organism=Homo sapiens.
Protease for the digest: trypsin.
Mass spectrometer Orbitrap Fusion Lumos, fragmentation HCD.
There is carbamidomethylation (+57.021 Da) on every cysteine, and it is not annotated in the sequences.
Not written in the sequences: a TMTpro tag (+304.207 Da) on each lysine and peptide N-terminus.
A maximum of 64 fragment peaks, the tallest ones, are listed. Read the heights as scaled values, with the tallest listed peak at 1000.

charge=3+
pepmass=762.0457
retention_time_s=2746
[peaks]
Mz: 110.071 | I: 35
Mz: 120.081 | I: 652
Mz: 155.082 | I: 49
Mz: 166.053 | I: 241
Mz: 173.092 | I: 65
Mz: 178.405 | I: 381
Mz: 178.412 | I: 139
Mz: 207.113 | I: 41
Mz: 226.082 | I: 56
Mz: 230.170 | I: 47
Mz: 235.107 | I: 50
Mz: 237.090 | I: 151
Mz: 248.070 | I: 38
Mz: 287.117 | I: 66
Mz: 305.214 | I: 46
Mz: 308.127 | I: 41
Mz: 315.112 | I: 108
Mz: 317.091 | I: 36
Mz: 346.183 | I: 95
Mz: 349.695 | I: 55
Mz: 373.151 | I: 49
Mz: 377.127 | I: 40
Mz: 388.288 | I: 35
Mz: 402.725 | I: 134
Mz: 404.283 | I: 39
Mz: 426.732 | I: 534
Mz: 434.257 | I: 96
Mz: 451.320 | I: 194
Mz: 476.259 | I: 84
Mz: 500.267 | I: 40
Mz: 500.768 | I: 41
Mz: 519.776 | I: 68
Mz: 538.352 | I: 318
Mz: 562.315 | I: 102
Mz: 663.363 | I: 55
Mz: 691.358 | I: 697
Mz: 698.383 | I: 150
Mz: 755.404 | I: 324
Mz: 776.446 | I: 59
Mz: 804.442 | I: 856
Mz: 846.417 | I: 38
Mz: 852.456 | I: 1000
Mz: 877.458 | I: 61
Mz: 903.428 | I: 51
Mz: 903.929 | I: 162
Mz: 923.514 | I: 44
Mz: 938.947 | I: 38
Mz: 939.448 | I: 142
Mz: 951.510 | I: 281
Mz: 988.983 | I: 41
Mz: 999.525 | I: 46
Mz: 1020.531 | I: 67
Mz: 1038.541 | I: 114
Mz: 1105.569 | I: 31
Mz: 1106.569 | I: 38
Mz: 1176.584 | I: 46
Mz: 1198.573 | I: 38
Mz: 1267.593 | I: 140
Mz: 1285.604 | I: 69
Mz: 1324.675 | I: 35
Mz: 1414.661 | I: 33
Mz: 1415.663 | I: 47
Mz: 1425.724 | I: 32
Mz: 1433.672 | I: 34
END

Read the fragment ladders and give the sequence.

Taking the precursor at m/z 762.0457 with its charge of 3+, we get a neutral mass of 2283.115 Da.

y ions, from the C-terminus, starting at water plus a proton (19.018):
y1 451.320: +432.302 = K(+304.21)
y2 538.352: +87.032 = S
y3 698.383: +160.031 = C(+57.02)
y4 755.404: +57.021 = G
y5 852.456: +97.052 = P
y6 999.525: +147.069 = F
Mass difference, last y ion to MH+: 1284.60 = unidentified residues

b fragments, read from the N-terminus, starting with one proton (1.007):
b1 434.257: +433.250 = E with the terminal +304.21
b2 562.315: +128.058 = Q
b3 691.358: +129.043 = E
b4 804.442: +113.084 = L/I
b5 951.510: +147.068 = F
b6 1038.541: +87.031 = S
b7 1198.573: +160.032 = C(+57.02)
b8 1285.604: +87.031 = S

Spectrum assigned to EQELFSCSFPGCSK (calc. 2283.116 Da). Telling L from I takes more than these masses.

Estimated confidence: near certain, 99%
Ions assigned:
451.320  y1
538.352  y2
698.383  y3
349.695  y3++
755.404  y4
852.456  y5
426.732  y5++
999.525  y6
500.267  y6++
434.257  b1
562.315  b2
691.358  b3
804.442  b4
951.510  b5
1038.541  b6
1198.573  b7
1285.604  b8
1020.531  b6-H2O
1267.593  b8-H2O
1414.661  b9-H2O
663.363  a3
776.446  a4
923.514  a5
155.082  internal PG
207.113  internal FS-CO
235.107  internal FS
248.070  internal SC
315.112  internal PGC
120.081  imm F
305.214  cleaved tag
500.768  y6++ iso1
1415.663  b9-H2O iso1